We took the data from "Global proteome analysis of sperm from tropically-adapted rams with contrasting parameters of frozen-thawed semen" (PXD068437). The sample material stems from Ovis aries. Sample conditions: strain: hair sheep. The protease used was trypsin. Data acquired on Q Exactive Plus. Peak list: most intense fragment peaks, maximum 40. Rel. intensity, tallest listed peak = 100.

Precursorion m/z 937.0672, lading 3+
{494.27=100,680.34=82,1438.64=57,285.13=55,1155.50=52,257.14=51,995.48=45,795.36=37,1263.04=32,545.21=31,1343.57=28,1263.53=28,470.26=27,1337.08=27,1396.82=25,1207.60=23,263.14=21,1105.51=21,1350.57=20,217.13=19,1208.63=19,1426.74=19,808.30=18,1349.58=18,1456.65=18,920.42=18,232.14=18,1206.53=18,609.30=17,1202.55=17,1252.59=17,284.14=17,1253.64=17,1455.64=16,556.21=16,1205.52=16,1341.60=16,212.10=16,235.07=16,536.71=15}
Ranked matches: not identified
Precursor neutral mass: 2808.180 Da